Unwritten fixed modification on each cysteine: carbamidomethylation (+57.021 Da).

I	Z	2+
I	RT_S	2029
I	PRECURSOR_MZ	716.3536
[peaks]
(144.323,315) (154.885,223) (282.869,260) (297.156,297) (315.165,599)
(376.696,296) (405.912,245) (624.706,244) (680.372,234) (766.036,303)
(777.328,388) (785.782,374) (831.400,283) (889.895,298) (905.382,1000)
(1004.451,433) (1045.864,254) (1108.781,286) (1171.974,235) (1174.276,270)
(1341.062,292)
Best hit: LSNLVQQQACDR (confidence 90%)
Modified residues: only the fixed ones
Elemental formula: C57H98N20O21S
Calculated monoisotopic mass: 1430.6936 Da
Error: -0.7 ppm
Share of listed intensity explained: 38%
Bonds covered: 4 of 11
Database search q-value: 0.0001
Source protein: Dedicator of cytokinesis 5 (DOCK5, A0A671X2U2)
Location: 1495-1506
Precursor neutral mass: 1430.693 Da
Order not fixed by the main ion series: L1-N3, Q7-R12
Peaks accounted for:
* 297.156 = b3-H2O
* 315.165 = b3
* 777.328 = y6
* 905.382 = y7
* 1004.451 = y8

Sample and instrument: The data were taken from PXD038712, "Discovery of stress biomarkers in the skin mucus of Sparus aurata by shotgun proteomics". Biological source: Sparus aurata. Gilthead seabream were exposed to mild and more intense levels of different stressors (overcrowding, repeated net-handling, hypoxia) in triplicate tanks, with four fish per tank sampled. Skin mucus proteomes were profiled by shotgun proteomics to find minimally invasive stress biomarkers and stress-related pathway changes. Recorded for this sample: material: skin mucus; treatment: hypoxia. The proteins had been digested by trypsin. What were the spectra measured on? Q Exactive.